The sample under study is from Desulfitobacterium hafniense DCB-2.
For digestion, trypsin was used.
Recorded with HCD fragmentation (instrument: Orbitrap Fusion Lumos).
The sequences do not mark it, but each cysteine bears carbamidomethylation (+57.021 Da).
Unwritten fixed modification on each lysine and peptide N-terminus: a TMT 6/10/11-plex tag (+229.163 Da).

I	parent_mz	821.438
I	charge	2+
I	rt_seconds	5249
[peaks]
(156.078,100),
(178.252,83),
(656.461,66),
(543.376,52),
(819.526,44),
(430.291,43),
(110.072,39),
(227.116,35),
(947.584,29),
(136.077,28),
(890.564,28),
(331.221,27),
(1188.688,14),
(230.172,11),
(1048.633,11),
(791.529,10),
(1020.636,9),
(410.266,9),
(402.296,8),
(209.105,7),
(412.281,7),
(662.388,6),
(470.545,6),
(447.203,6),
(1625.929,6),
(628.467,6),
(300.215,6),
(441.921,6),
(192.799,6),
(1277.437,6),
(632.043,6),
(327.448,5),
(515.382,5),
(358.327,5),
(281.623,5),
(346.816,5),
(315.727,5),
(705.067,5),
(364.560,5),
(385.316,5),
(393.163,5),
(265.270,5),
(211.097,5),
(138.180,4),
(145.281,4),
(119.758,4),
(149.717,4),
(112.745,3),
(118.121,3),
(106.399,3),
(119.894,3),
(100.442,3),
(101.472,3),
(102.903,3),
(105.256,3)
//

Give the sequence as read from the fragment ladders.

In neutral form, the 2+ precursor at m/z 821.438 has a mass of 1640.861 Da.

The y ladder begins at 19.018 (water plus a proton) and is read from the C-terminus:
y1 156.078: +137.060 = H
y2 227.116: +71.038 = A
y4 447.203: +220.087 = a gap that fits G + Y (order open)
From the last y ion to the whole peptide (MH+): 1194.67 = a gap (residues unknown)

b ions read from the N-terminal end; the starting point is a proton (1.007):
b1 331.221: +330.214 = T with the terminal +229.16
b2 430.291: +99.070 = V
b3 543.376: +113.085 = L/I
b4 656.461: +113.085 = L/I
b5 819.526: +163.065 = Y
b6 890.564: +71.038 = A
b7 947.584: +57.020 = G
b8 1048.633: +101.049 = T

Across the two ladders, b 1048.633 to the complement of y 447.203: 147.04 = M(+15.99)

From these steps alone: TVLLYAGTM(ox)(220.087 Da)AH. L = Leu or Ile.

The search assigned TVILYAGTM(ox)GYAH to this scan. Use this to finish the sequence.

The gap of 220.087 is GY, calculated 220.085.
The peptide's calculated mass is 1640.844 Da.

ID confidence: very high
Interpreted peaks: 110.072 = immonium H, 136.077 = immonium Y, 156.078 = y1, 209.105 = y2-H2O, 227.116 = y2, 230.172 = cleaved tag, 331.221 = b1, 402.296 = a2, 412.281 = b2-H2O, 430.291 = b2, 447.203 = y4, 515.382 = a3, 543.376 = b3, 628.467 = a4, 656.461 = b4, 791.529 = a5, 819.526 = b5, 890.564 = b6, 947.584 = b7, 1020.636 = a8, 1048.633 = b8, 1188.688 = b10-CH4SO